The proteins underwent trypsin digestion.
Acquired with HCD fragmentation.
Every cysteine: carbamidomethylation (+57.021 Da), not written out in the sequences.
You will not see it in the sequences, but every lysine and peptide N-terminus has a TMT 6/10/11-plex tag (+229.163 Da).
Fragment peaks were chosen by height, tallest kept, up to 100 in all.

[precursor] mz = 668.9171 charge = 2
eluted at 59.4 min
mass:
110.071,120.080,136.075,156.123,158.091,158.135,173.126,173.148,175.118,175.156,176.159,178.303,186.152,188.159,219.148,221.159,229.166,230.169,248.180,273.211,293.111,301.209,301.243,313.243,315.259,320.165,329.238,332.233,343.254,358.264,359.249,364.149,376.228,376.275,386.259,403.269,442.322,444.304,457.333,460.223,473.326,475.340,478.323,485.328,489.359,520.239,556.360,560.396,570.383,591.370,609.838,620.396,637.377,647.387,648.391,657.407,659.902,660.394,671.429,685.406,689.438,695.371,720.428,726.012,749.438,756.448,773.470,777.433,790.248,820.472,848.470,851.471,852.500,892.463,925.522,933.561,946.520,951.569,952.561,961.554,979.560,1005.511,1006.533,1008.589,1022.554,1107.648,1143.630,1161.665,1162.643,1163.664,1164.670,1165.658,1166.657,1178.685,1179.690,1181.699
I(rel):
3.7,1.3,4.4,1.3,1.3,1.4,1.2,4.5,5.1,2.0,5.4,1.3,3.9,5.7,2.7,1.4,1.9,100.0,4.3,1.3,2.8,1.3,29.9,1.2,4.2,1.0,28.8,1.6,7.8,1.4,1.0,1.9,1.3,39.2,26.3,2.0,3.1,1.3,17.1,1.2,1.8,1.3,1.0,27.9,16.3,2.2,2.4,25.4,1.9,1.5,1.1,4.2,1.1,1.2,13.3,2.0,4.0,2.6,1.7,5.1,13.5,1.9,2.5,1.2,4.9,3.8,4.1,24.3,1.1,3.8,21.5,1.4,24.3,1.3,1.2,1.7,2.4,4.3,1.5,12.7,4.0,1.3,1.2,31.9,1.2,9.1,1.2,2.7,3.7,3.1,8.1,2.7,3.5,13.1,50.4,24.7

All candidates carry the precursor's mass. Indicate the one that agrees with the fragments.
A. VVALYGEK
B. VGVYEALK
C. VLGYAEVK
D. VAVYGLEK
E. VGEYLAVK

B; VGVYEALK.

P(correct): 0.99
What each peak is: 376.275 = y1; 489.359 = y2; 560.396 = y3; 689.438 = y4; 852.500 = y5; 951.569 = y6; 1008.589 = y7; 329.238 = b1; 386.259 = b2; 485.328 = b3; 648.391 = b4; 777.433 = b5; 848.470 = b6; 961.554 = b7; 359.249 = y1-17; 671.429 = y4-18; 933.561 = y6-18; 301.243 = a1; 358.264 = a2; 457.333 = a3; 620.396 = a4; 749.438 = a5; 820.472 = a6; 293.111 = internal YE; 364.149 = internal YEA; 136.075 = imm Y; 230.169 = cleaved tag